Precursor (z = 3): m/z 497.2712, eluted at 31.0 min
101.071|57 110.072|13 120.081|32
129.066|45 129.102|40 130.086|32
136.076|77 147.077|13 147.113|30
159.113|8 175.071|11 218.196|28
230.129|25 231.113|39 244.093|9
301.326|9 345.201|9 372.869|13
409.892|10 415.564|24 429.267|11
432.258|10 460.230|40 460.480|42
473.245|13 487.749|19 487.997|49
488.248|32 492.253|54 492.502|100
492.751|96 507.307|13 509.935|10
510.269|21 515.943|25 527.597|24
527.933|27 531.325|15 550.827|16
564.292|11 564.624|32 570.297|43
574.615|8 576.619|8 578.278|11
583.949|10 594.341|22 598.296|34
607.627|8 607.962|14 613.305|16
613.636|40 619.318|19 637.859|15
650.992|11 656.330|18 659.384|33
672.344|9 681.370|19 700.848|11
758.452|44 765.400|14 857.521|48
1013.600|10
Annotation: {"a2": 101.071, "b2": 129.066, "y1-H2O": 129.102, "y1-NH3": 130.086, "y1": 147.113, "y7^2": 429.267, "y3": 432.258, "y9^2": 507.307, "y4": 531.325, "y10^2": 550.827, "y11^2": 594.341, "y12^2": 637.859, "y5": 659.384, "b14^2": 672.344, "y13^2": 681.370, "y6": 758.452, "y7": 857.521, "y9": 1013.600}
Best hit: GASSSSGVVVQVREK 99%
Modifications: none | Elemental formula: C61H108N20O23 | Precursor mass error: +1.4 ppm | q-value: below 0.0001 | Protein's organism: Mus musculus

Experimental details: The sample is from Mus musculus. Conditions of this sample: strain: C57BL/10J; extract: SDS lysate, MED FASP LysC and trypsin digest. Protein digestion was performed with trypsin. Fragmentation was carried out by HCD, with Q Exactive HF as the instrument.